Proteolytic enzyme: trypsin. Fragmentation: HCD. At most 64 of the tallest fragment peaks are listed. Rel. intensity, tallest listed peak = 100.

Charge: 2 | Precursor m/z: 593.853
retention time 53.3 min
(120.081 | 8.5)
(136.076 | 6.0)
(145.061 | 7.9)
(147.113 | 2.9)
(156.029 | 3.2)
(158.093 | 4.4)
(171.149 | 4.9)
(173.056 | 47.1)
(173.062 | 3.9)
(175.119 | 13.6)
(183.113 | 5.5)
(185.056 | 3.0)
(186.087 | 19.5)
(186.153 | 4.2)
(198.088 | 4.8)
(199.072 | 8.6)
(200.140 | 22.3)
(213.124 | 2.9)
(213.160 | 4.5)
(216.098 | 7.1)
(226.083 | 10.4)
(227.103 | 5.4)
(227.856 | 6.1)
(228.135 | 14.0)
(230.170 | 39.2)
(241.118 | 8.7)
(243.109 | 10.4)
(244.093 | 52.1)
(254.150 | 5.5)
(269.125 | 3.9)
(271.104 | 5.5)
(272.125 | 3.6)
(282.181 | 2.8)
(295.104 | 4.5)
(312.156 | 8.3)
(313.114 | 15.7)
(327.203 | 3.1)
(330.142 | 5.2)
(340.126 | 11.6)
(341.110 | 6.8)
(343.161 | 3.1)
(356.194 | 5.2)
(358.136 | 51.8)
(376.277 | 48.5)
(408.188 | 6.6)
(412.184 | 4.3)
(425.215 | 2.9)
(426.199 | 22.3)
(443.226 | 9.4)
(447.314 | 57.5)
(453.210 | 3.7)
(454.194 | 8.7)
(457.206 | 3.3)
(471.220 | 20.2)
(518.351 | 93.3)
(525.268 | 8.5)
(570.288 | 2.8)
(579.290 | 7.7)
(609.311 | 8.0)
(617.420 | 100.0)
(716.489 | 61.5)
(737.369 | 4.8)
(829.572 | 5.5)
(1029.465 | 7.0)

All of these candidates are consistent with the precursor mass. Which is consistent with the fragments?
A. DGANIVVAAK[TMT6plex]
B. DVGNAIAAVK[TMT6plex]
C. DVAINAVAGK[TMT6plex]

The answer is A.

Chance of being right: 0.99
Marked peaks: 145.061 (a2), 158.093 (int(AN-CO)), 173.056 (b2), 186.087 (int(AN)), 200.140 (int(NI-CO)), 213.160 (int(IV)), 216.098 (a3), 226.083 (b3-H2O), 228.135 (int(NI)), 230.170 (tag ion), 243.109 (int(GAN)), 244.093 (b3), 327.203 (int(NIV)), 330.142 (a4), 340.126 (b4-H2O), 341.110 (b4-NH3), 356.194 (int(GANI)), 358.136 (b4), 376.277 (y1), 443.226 (a5), 447.314 (y2), 453.210 (b5-H2O), 454.194 (b5-NH3), 471.220 (b5), 518.351 (y3), 570.288 (b6), 617.420 (y4), 716.489 (y5), 829.572 (y6)